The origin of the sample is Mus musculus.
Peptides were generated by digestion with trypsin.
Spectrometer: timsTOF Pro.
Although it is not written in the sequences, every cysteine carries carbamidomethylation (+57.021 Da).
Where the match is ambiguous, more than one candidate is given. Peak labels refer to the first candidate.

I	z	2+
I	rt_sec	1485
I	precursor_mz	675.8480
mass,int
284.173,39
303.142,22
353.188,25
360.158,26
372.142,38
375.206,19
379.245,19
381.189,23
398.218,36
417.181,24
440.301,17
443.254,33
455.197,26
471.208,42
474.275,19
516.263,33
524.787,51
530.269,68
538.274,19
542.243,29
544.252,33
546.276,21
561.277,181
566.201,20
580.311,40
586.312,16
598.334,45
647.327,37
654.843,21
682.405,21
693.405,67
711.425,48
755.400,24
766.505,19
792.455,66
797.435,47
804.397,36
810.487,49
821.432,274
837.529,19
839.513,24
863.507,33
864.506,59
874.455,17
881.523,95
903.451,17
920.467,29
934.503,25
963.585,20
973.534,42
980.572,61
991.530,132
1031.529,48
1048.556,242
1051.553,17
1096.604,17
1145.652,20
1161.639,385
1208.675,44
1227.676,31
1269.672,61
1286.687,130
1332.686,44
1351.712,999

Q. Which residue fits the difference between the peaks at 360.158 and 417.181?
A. The gap amounts to 57.023; the matching residue is glycine (G) at residue mass 57.021.

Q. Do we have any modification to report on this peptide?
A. Yes; acetylation on the N-terminus and oxidation on M1.

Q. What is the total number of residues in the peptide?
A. 11 residues long.

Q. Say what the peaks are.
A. 284.173 y2+; 398.218 y3+; 561.277 y4+; 821.432 y6+; 934.503 y7+; 991.530 y8+; 1048.556 y9+; 524.787 y9++; 1161.639 y10+; 303.142 b2+; 360.158 b3+; 417.181 b4+; 530.269 b5+; 381.189 y3-NH3+; 544.252 y4-NH3+; 804.397 y6-NH3+; 1031.529 y9-NH3+; 516.263 y9-NH3++; 375.206 int GGLF

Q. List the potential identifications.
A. [+42.0106]-M[+15.9949]IGGLFIYNHK, probability 0.99

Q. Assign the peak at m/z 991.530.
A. The peak at m/z 991.530 is assigned to y8+, which represents the last 8 residues (GLFIYNHK), charge 1+.

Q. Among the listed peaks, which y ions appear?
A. y2, y3, y4, y6, y7, y8, y9 and y10.